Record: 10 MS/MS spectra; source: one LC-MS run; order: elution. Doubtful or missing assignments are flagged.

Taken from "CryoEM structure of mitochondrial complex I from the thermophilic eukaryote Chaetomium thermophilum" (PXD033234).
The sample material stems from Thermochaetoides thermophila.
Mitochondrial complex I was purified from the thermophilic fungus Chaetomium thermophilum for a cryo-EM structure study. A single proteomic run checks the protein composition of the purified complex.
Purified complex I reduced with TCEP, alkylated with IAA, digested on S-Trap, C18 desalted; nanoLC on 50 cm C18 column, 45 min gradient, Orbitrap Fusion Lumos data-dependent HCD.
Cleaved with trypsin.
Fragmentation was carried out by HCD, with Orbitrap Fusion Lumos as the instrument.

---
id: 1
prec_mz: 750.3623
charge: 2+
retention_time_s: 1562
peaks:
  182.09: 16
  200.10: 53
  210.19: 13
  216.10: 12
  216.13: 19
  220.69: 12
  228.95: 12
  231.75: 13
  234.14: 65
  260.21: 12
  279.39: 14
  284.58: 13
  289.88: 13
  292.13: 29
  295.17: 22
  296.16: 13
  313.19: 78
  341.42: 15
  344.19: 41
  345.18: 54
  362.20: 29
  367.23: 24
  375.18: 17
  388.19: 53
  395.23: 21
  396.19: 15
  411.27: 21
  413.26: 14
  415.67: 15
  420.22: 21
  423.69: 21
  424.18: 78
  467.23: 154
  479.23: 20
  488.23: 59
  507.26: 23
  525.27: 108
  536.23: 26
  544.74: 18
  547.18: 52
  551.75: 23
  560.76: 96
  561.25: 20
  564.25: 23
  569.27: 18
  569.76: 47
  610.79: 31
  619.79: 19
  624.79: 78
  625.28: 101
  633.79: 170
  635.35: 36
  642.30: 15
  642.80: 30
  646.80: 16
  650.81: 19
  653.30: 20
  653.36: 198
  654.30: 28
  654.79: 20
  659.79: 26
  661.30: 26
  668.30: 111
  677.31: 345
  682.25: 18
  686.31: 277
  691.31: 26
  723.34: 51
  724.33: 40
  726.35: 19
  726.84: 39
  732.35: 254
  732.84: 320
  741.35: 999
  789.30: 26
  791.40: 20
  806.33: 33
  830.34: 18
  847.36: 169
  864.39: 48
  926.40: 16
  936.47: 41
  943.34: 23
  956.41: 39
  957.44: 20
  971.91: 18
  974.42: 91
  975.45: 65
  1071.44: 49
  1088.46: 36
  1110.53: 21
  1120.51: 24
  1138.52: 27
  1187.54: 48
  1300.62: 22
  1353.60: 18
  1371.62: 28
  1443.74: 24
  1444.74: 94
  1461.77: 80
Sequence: no confident match

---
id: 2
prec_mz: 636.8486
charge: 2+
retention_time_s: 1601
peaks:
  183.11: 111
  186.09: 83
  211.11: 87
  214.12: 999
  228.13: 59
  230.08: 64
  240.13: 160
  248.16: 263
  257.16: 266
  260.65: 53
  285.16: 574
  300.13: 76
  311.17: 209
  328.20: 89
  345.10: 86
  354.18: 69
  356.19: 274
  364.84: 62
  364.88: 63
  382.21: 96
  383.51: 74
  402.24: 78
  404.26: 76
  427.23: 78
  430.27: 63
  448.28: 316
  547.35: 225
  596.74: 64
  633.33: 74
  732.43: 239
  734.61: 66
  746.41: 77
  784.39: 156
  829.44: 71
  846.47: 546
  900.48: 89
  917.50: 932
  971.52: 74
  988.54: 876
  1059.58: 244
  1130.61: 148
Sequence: AAAADSAALVEKR
Estimated probability: 25%
Other possibilities: NGIAELRDAVSK [10%]
Fragment ions (best match): 214.12: b3; 988.54: y9; 285.16: b4; 257.16: a4; 1059.58: y10; 1130.61: y11; 971.52: y9-NH3

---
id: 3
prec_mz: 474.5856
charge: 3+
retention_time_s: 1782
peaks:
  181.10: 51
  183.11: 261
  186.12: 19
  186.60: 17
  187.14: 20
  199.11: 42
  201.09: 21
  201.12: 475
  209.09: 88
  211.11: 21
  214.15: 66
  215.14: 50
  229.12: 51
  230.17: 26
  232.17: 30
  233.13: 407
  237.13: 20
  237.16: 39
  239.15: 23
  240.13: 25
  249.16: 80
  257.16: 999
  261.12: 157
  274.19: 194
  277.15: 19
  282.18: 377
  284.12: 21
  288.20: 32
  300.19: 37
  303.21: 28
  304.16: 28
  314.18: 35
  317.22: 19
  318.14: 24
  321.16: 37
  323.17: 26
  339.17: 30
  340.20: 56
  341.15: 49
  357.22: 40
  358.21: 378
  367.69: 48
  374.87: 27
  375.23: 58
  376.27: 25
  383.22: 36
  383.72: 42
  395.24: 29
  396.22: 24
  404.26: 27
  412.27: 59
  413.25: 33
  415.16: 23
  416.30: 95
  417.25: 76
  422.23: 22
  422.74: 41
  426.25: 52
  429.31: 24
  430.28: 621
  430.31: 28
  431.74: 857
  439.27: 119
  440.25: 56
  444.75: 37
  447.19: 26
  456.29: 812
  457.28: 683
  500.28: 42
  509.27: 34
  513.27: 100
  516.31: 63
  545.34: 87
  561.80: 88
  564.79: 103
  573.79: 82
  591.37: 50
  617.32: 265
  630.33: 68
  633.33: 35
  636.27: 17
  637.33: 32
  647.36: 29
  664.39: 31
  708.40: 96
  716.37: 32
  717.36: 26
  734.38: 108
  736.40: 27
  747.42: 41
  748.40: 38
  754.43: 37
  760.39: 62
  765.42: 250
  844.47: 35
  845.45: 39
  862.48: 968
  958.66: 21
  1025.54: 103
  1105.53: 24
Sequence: unidentified

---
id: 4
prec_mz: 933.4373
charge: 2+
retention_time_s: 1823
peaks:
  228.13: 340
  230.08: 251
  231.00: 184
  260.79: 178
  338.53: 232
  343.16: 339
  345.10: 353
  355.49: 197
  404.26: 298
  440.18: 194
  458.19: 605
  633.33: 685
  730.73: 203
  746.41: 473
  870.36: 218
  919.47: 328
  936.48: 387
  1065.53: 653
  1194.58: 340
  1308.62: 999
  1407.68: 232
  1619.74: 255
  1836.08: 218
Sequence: unassigned

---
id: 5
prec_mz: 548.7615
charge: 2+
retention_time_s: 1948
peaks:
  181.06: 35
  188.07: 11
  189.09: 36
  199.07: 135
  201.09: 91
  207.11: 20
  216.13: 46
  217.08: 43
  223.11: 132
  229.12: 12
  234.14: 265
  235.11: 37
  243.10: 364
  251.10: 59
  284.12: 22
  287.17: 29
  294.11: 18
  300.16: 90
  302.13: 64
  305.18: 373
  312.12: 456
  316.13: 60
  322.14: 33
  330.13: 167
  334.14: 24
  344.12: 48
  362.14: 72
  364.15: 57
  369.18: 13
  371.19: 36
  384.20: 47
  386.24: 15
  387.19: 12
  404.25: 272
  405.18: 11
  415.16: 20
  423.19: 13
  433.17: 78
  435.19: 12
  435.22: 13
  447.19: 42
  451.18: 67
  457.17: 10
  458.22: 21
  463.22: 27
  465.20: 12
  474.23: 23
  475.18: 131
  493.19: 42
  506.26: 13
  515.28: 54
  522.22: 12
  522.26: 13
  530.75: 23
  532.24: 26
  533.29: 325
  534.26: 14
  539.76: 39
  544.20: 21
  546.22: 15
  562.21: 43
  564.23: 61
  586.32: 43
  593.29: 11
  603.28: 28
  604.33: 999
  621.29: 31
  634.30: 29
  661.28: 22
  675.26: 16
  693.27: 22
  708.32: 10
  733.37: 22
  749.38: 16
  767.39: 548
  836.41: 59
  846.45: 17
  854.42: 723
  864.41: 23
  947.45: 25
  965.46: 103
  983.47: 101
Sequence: no confident match

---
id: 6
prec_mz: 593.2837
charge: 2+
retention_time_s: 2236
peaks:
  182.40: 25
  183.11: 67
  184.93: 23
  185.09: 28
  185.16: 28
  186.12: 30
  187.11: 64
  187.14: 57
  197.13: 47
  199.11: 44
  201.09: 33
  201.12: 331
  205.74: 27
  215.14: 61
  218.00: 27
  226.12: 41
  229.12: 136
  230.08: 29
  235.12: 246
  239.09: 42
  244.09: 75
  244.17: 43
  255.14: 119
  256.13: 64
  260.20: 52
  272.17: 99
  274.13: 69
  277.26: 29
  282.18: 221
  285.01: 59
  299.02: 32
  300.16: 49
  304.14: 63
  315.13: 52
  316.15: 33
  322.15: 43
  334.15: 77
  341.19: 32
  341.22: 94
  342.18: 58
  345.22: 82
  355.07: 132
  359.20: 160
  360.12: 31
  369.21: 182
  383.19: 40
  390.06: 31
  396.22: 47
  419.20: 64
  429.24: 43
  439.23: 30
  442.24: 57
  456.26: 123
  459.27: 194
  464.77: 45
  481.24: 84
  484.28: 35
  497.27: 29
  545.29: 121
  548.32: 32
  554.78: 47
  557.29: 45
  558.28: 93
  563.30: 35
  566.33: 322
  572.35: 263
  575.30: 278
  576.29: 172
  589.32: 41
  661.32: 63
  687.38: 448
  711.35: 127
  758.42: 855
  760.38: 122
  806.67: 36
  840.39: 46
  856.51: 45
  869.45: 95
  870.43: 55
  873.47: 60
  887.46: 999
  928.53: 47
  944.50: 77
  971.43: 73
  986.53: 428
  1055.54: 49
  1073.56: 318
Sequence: ITMEPYEFR
Estimated probability: 45%
Fragment ions: 711.35: y5; 971.43: y7; 215.14: b2; 187.14: a2; 197.13: b2-H2O; 840.39: y6
Likely co-fragmented peptide: LSVEADINGLR (2+, m/z 593.82): 201.12: b2; 345.22: y3; 429.24: b4; 459.27: y4; 572.35: y5; 687.38: y6; 758.42: y7; 887.46: y8; 986.53: y9; 1073.56: y10

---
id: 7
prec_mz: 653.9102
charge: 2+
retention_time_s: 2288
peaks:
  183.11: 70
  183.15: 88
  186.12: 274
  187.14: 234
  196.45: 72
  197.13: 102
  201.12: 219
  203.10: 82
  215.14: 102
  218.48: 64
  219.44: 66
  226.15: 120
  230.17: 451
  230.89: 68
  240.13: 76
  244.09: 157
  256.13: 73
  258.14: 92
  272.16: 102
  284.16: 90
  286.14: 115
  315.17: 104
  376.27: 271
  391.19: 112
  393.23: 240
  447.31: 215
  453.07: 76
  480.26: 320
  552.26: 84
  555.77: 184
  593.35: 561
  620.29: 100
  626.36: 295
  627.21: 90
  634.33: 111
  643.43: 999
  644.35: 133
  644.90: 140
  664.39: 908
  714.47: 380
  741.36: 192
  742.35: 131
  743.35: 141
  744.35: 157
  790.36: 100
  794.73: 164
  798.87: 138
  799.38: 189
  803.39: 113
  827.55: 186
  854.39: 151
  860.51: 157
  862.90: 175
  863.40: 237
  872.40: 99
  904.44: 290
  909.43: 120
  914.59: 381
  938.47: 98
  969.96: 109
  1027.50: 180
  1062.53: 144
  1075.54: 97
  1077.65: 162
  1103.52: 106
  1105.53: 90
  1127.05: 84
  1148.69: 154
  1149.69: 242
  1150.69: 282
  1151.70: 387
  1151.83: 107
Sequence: not identified

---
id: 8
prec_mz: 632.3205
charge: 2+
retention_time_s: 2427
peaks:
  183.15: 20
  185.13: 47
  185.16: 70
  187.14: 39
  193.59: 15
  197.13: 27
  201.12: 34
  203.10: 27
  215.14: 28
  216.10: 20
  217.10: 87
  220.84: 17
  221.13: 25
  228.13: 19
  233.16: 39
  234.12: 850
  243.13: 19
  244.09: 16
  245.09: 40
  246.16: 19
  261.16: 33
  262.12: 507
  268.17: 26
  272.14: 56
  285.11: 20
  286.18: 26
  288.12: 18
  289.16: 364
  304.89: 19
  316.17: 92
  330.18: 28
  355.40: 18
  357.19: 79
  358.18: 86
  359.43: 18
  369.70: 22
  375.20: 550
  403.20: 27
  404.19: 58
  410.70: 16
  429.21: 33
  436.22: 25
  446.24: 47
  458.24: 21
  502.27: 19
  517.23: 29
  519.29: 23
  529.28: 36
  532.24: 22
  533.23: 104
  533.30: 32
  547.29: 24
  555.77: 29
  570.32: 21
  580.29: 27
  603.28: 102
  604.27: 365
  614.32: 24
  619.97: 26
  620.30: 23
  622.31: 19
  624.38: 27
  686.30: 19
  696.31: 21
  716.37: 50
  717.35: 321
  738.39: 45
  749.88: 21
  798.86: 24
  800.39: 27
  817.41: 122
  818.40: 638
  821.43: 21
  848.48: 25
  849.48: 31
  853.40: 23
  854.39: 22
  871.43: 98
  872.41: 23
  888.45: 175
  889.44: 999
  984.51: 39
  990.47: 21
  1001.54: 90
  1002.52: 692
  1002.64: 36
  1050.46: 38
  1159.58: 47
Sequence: not identified

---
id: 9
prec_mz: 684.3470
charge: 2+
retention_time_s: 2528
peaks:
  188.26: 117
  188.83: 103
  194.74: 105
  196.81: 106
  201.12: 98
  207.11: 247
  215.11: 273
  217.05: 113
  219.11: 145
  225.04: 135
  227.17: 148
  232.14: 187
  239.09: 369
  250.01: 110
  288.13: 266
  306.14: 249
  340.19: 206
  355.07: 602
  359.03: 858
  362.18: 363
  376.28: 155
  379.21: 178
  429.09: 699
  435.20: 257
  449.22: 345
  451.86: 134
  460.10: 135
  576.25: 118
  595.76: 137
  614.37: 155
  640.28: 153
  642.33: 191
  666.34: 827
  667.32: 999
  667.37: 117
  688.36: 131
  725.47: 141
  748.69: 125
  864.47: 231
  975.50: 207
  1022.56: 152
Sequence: none found

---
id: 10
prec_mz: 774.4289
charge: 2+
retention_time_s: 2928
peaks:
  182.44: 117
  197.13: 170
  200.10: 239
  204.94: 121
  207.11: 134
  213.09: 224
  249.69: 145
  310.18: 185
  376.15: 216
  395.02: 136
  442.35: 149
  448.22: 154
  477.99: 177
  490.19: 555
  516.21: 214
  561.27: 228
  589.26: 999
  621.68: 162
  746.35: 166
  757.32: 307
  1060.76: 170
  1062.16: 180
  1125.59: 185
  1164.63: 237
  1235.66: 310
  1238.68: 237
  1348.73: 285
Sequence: unknown